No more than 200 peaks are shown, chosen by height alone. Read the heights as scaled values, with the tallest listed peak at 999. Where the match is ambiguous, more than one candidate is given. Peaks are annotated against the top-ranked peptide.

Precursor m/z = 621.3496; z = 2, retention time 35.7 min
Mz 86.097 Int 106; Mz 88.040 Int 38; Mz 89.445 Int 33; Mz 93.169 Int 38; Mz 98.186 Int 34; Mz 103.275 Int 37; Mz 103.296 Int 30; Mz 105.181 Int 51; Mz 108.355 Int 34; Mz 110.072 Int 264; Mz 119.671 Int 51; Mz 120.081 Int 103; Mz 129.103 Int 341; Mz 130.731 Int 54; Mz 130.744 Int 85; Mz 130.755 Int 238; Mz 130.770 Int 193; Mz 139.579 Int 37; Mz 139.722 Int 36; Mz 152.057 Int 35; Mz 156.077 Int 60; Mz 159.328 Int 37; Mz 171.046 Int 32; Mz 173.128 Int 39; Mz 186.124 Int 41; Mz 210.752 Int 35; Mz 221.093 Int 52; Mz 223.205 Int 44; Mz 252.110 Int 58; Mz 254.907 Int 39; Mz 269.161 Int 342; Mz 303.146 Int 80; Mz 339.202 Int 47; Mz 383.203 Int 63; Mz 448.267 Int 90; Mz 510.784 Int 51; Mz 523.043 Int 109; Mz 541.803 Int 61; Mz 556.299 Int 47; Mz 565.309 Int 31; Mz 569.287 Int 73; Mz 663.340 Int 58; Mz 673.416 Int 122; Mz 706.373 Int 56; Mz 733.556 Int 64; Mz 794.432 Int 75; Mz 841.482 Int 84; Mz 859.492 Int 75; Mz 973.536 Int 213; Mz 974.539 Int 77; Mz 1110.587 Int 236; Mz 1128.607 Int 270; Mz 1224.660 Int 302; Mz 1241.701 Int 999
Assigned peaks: 86.097 (imm(L/I)) | 110.072 (imm(H)) | 269.161 (y2) | 303.146 (b2-NH3) | 383.203 (y3) | 448.267 (b3) | 569.287 (y4) | 663.340 (internal PKWNH) | 673.416 (b5) | 794.432 (y6) | 841.482 (b6-H2O) | 859.492 (b6) | 973.536 (b7) | 974.539 (b7 iso1) | 1110.587 (b8)
Peptide call: YRKPKWNHL - 0.99
PTMs: none | Formula: C59H88N18O12 | Calculated mass: 1240.6829 Da | Share of listed intensity explained: 33% | Bonds covered: 5 of 8 | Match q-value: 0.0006 | Protein match: Acyl-CoA 6-desaturase (FADS2, O95864) | Location: 188-196 | Taxon: Homo sapiens | Precursor neutral mass: 1240.685 Da

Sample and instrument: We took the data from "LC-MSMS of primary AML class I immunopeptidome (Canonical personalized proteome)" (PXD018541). This sample is of Homo sapiens origin. The workflow contained no protease digestion step. The instrument was Q Exactive HF.